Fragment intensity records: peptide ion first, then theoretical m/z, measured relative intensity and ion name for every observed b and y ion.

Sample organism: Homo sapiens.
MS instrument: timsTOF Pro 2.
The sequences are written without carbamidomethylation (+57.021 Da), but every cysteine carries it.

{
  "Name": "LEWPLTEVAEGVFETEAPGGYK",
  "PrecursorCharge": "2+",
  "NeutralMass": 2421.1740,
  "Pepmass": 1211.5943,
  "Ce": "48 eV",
  "msms": {"243.134": [176, "b2"], "310.176": [169, "y2"], "367.198": [268, "y3"], "424.219": [78, "y4"], "429.213": [417, "b3"], "521.272": [999, "y5"], "526.266": [215, "b4"], "592.309": [600, "y6"], "639.350": [247, "b5"], "721.352": [378, "y7"], "740.398": [360, "b6"], "822.399": [455, "y8"], "869.440": [378, "b7"], "951.442": [102, "y9"], "968.509": [424, "b8"], "1039.546": [261, "b9"], "1098.510": [251, "y10"], "1168.589": [205, "b10"], "1197.579": [35, "y11"], "1225.610": [81, "b11"], "1254.600": [184, "y12"], "1324.678": [102, "b12"], "1383.643": [42, "y13"], "1454.680": [71, "y14"], "1471.747": [74, "b13"], "1553.748": [39, "y15"]}
}

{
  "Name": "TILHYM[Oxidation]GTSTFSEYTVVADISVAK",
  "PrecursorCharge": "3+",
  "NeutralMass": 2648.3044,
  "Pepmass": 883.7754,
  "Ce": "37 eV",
  "msms": {"215.139": [762, "b2"], "218.150": [565, "y2"], "404.250": [999, "y4"], "467.229": [565, "b8++"], "501.795": [302, "y10++"], "510.745": [460, "b9++"], "517.334": [618, "y5"], "561.268": [789, "b10++"], "583.327": [683, "y11++"], "632.361": [289, "y6"], "678.319": [736, "b12++"], "691.364": [815, "y13++"], "703.398": [434, "y7"], "742.840": [841, "b13++"], "802.467": [762, "y8"], "824.372": [749, "b14++"], "874.895": [631, "b15++"], "901.535": [329, "y9"], "924.430": [579, "b16++"], "933.450": [145, "b8"], "973.964": [131, "b17++"], "1002.583": [736, "y10"], "1009.482": [500, "b18++"], "1020.482": [355, "b9"], "1123.538": [315, "b20++"], "1165.646": [145, "y11"], "1252.107": [158, "b23++"], "1274.636": [631, "y23++"]}
}

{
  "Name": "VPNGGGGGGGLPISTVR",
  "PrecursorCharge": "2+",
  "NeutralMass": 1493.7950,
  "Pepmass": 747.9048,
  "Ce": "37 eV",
  "msms": {"311.171": [161, "b3"], "425.214": [999, "b5"], "462.267": [387, "y4"], "539.257": [435, "b7"], "575.351": [660, "y5"], "596.279": [161, "b8"], "653.300": [774, "b9"], "672.404": [210, "y6"], "823.406": [451, "b11"], "842.509": [177, "y8"], "899.531": [322, "y9"]}
}

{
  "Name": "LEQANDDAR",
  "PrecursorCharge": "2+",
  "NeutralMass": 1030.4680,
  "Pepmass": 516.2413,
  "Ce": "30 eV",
  "msms": {"243.134": [172, "b2"], "246.156": [218, "y2"], "361.183": [248, "y3"], "371.193": [79, "b3"], "476.210": [360, "y4"], "590.253": [304, "y5"], "661.290": [999, "y6"], "789.349": [761, "y7"], "918.391": [241, "y8"]}
}

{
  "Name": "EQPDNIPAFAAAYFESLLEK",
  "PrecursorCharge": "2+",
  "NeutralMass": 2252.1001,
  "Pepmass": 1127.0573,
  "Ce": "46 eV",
  "msms": {"258.108": [226, "b2"], "389.239": [80, "y3"], "470.188": [343, "b4"], "584.231": [350, "b5"], "589.356": [80, "y5"], "697.315": [999, "b6"], "718.398": [314, "y6"], "794.368": [306, "b7"], "865.405": [233, "b8"], "865.467": [438, "y7"], "1012.473": [175, "b9"], "1028.530": [80, "y8"], "1083.510": [80, "b10"], "1099.567": [233, "y9"], "1154.548": [175, "b11"], "1170.604": [160, "y10"], "1556.800": [80, "y14"]}
}

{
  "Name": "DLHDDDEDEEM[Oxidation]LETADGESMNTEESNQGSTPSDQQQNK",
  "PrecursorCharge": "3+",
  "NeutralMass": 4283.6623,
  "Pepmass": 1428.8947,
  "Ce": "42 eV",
  "msms": {"261.156": [196, "y2"], "517.273": [999, "y4"], "645.331": [607, "y5"], "840.301": [431, "b7"], "944.443": [666, "y8"], "1045.491": [196, "y9"]}
}

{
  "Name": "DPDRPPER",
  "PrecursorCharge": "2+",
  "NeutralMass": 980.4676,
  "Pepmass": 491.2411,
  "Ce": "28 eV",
  "msms": {"304.162": [105, "y2"], "328.114": [125, "b3"], "401.214": [633, "y3"], "484.215": [166, "b4"], "498.267": [999, "y4"], "581.268": [28, "b5"], "654.368": [31, "y5"], "807.363": [133, "b7"]}
}

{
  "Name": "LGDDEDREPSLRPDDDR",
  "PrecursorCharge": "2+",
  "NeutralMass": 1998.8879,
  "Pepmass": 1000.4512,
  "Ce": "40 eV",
  "msms": {"290.146": [511, "y2"], "405.173": [256, "y3"], "617.253": [651, "y5"], "801.337": [256, "b7"], "1199.565": [999, "y10"]}
}

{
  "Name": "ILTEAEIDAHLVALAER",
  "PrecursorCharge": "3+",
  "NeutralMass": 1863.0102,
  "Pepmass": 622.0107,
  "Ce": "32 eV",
  "msms": {"227.175": [295, "b2"], "328.223": [401, "b3"], "375.199": [416, "y3"], "454.769": [303, "y8++"], "457.266": [250, "b4"], "488.283": [764, "y4"], "490.288": [424, "y9++"], "528.303": [333, "b5"], "547.801": [999, "y10++"], "559.320": [802, "y5"], "604.343": [447, "y11++"], "658.388": [386, "y6"], "668.865": [280, "y12++"], "704.383": [454, "y13++"], "768.904": [575, "y14++"], "771.472": [227, "y7"], "819.428": [900, "y15++"], "845.457": [174, "b16++"], "875.970": [477, "y16++"], "908.531": [303, "y8"], "979.568": [182, "y9"], "1094.595": [197, "y10"], "1207.679": [227, "y11"]}
}